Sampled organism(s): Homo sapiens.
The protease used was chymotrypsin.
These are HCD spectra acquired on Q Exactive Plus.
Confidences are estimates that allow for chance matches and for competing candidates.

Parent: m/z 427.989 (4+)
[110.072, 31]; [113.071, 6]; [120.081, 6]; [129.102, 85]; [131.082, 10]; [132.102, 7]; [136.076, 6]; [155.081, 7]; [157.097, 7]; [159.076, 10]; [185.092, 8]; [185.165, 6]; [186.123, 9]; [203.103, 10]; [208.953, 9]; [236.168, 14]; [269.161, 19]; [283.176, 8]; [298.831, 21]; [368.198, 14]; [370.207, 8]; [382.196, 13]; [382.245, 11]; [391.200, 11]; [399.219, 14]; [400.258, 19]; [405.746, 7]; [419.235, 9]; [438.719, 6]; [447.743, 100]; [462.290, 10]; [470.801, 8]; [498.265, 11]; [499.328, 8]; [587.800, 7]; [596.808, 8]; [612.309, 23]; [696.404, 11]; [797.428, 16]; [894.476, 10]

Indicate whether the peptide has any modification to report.
Nope.

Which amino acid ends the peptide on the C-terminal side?
Residue: leucine or isoleucine (L/I).

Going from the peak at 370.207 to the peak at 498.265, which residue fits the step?
The match is glutamine (Q): gap 128.058, residue mass 128.059.

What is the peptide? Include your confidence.
GTKLVGGTTPGKGGQTHL
Reliability: 99%
Alternatives: none found

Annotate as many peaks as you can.
| m/z | ion |
|---|---|
| 132.102 | y1 |
| 269.161 | y2 |
| 370.207 | y3 |
| 498.265 | y4 |
| 612.309 | y6 |
| 797.428 | y8 |
| 399.219 | y8(2+) |
| 894.476 | y9 |
| 447.743 | y9(2+) |
| 298.831 | y9(3+) |
| 159.076 | b2 |
| 400.258 | b4 |
| 499.328 | b5 |
| 596.808 | y13-18(2+) |
| 382.245 | b4-18 |
| 696.404 | b8-18 |
| 131.082 | a2 |
| 129.102 | int(VG-28) |
| 155.081 | int(PG) |
| 157.097 | int(VG) |
| 185.092 | int(TT-18) |
| 186.123 | int(GK) |
| 203.103 | int(TT) |
| 283.176 | int(PGK) |
| 110.072 | immonium H |